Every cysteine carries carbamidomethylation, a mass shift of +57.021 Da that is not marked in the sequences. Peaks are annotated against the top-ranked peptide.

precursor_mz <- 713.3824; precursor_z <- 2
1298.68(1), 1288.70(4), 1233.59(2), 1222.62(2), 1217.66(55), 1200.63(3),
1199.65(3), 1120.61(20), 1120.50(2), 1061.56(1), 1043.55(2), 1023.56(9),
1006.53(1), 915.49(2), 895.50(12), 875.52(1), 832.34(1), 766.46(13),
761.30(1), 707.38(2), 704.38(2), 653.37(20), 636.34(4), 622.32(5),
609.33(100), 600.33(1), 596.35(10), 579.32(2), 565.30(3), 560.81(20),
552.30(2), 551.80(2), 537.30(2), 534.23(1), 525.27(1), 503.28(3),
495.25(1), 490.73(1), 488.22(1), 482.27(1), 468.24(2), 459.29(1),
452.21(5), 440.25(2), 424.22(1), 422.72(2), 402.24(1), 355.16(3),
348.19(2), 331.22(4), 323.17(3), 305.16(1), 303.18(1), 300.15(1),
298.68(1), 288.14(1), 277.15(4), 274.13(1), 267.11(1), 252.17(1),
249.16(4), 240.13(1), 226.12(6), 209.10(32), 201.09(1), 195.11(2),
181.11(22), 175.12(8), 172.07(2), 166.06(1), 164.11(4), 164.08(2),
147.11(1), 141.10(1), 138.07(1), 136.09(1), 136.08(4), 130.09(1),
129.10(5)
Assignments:
mz,ion
609.33,y11^2
1217.66,y11
209.10,b2
181.11,a2
1120.61,y10
653.37,y6
560.81,y10^2
766.46,y7
895.50,y8
596.35,y5
1023.56,y9
175.12,y1
226.12,int. PQ
452.21,int. PPQE
622.32,int. PPQELG
1288.70,y12
636.34,y6-NH3
355.16,int. PQE
565.30,int. PPQEL
323.17,int. PPQ
503.28,y9-H2O^2
1199.65,y11-H2O
1200.63,y11-NH3
468.24,int. PQEL
552.30,y10-NH3^2
195.11,int. PP
704.38,p-H2O^2
551.80,y10-H2O^2
579.32,y5-NH3
1006.53,y9-NH3
288.14,b3-H2O
600.33,y11-H2O^2
303.18,y2
525.27,int. PQELG
402.24,y3
300.15,int. ELG
482.27,y4-NH3
Candidate: HAPPQELGPPVQR, 0.99
PTMs: none | Formula: C63H100N20O18 | Matched intensity: 84% | Bonds covered: 11 of 12 | Source protein: Nucleoprotein TPR (TPR, P12270) | Residues the ladder does not order: none

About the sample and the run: The sample under study is from Homo sapiens. Conditions of this sample: clinical group: histologically normal; time: fetal; material: testis; extract: basic reversed-phase peptide fractionation; method: basic reversed-phase fractionation, LTQ Orbitrap Elite; fraction: 26. The peptide ions were fragmented by HCD.